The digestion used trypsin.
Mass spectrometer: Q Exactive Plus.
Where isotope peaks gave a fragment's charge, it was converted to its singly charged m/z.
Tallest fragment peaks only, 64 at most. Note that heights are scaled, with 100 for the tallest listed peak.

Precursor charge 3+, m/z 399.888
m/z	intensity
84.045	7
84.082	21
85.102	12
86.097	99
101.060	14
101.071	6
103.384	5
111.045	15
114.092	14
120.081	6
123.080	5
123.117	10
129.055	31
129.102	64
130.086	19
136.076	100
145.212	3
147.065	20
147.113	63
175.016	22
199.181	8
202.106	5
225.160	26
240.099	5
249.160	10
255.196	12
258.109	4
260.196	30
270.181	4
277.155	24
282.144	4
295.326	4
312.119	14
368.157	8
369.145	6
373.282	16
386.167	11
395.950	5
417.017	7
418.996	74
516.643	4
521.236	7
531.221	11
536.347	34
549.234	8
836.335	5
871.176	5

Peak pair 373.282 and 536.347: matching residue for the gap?
It works out to 163.065, which fits tyrosine (Y) (residue mass 163.063).

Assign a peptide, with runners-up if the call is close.
QEAGYLYLIK
Conf.: 0.99

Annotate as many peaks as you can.
84.045 immonium E-H2O | 84.082 immonium K-NH3 | 86.097 immonium L/I | 101.071 a1 | 129.102 y1-H2O | 130.086 y1-NH3 | 136.076 immonium Y | 147.113 y1 | 240.099 b2-H2O | 249.160 internal-YL-CO | 258.109 b2 | 260.196 y2 | 277.155 internal-YL | 312.119 b3-NH3 | 368.157 b4-H2O | 369.145 b4-NH3 | 373.282 y3 | 386.167 b4 | 521.236 a5 | 531.221 b5-H2O | 536.347 y4 | 549.234 b5

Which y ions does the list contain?
y1, y2, y3 and y4.

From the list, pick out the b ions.
b2, b4 and b5.

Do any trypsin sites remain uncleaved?
Zero.

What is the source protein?
Conserved repeat domain protein (Fjoh_3952, A5FCV7), residues 3182 to 3191.